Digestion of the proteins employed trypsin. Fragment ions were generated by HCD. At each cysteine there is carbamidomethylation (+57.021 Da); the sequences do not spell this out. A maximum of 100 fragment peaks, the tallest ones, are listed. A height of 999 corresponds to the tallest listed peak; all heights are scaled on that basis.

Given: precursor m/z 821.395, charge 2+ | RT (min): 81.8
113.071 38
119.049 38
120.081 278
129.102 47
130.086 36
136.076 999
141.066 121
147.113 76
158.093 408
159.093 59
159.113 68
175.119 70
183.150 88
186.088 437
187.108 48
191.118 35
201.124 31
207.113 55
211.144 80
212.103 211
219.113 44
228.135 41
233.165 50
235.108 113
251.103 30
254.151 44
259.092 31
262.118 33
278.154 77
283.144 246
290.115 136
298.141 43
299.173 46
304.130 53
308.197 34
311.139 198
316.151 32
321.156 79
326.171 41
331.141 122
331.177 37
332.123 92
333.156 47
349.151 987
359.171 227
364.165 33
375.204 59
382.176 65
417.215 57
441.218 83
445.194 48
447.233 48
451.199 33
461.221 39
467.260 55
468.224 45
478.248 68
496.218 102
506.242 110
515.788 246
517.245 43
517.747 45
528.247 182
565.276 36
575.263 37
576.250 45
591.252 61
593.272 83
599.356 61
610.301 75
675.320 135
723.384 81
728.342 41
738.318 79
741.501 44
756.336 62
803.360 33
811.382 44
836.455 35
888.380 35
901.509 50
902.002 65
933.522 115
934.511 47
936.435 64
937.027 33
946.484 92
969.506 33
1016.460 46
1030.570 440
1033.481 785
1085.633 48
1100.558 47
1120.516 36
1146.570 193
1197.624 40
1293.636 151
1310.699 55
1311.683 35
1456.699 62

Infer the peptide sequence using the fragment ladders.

Converting the precursor at m/z 821.395 (2+) to neutral mass gives 1640.775 Da.

y series (read from the C-terminus; start 19.018, water plus a proton):
y1 147.113: +128.095 = K
y2 278.154: +131.041 = M
y3 441.218: +163.064 = Y
y4 528.247: +87.029 = S
y5 675.320: +147.073 = F
y7 936.435: +261.115 = a gap that could be F + N
y8 1033.481: +97.046 = P
y9 1146.570: +113.089 = L/I
y10 1293.636: +147.066 = F
y11 1456.699: +163.063 = Y
Going from the last y ion to the whole peptide (MH+): 185.08 = a gap that could be A + N, or G + Q

b ions read from the N-terminal end; the starting point is a proton (1.007):
b2 186.088: +185.081 = a gap that could be A + N, or G + Q
b3 349.151: +163.063 = Y
b4 496.218: +147.067 = F

These singly charged ions give only part of the sequence: [185.081 Da]YFLP[261.115 Da]FSYMK. I and L are not distinguished.

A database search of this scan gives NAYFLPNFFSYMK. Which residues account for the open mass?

185.081: NA, 185.080 by calculation
261.115: NF, 261.111 by calculation
Calculated mass 1640.770 Da; observed 1640.775 Da.

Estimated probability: 0.99
Matched peaks: 120.081 (F immonium); 129.102 (y_1-H2O+); 130.086 (y_1-NH3+); 136.076 (Y immonium); 147.113 (y_1+); 158.093 (a_2+); 183.150 (int. LP-CO); 186.088 (b_2+); 207.113 (int. AY-CO); 211.144 (int. LP); 212.103 (int. PN); 235.108 (int. AY); 251.103 (int. SY); 262.118 (int. NF); 278.154 (y_2+); 283.144 (int. YF-CO); 311.139 (int. YF); 321.156 (a_3+); 331.141 (b_3-H2O+); 332.123 (b_3-NH3+); 349.151 (b_3+); 359.171 (int. PNF); 382.176 (int. AYF); 441.218 (y_3+); 468.224 (a_4+); 496.218 (b_4+); 506.242 (int. PNFF); 517.245 (y_8++); 517.747 (y_8++ isotope); 528.247 (y_4+); 565.276 (y_9-NH3++); 593.272 (int. PNFFS); 675.320 (y_5+); 756.336 (int. PNFFSY); 936.435 (y_7+); 1016.460 (y_8-NH3+); 1033.481 (y_8+); 1146.570 (y_9+); 1293.636 (y_10+); 1456.699 (y_11+)